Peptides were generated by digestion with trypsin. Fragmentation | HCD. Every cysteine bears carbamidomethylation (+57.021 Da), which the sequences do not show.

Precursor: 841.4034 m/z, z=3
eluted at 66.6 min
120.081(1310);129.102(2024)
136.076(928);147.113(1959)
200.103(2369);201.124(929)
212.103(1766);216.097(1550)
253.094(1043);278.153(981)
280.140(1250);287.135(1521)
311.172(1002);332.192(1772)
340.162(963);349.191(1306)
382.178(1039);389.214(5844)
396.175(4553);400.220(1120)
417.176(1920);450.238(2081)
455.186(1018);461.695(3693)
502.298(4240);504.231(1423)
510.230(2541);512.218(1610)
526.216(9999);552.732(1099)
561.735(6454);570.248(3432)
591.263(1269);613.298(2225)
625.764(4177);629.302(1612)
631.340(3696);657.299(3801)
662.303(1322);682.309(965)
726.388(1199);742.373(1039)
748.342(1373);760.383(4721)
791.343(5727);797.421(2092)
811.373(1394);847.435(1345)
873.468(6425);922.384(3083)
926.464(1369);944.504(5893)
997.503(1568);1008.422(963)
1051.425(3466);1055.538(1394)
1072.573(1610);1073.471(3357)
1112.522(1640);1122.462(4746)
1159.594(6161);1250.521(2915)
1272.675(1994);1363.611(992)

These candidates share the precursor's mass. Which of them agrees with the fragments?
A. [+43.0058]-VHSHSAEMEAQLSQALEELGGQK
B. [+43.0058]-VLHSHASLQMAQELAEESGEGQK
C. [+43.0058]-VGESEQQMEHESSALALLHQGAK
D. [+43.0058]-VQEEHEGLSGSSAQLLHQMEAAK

[+43.0058]-VHSHSAEMEAQLSQALEELGGQK, labeled A. Tally of matched b and y ions: 26 for A, 2 for B, 2 for C and 2 for D.

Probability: 0.99
What each peak is:
- 129.102: y1-H2O
- 147.113: y1
- 200.103: AQ internal
- 201.124: LS internal
- 216.097: SQ internal
- 280.140: b2
- 287.135: SQA internal
- 332.192: y3
- 389.214: y4
- 396.175: b7(2+)
- 400.220: AQLS internal
- 461.695: b8(2+)
- 502.298: y5
- 504.231: b4
- 526.216: b9(2+)
- 552.732: b10-H2O(2+)
- 561.735: b10(2+)
- 591.263: b5
- 625.764: b11(2+)
- 631.340: y6
- 662.303: b6
- 682.309: b12(2+)
- 742.373: y7-H2O
- 760.383: y7
- 791.343: b7
- 873.468: y8
- 922.384: b8
- 944.504: y9
- 1051.425: b9
- 1055.538: y10-NH3
- 1122.462: b10
- 1159.594: y11
- 1250.521: b11
- 1272.675: y12
- 1363.611: b12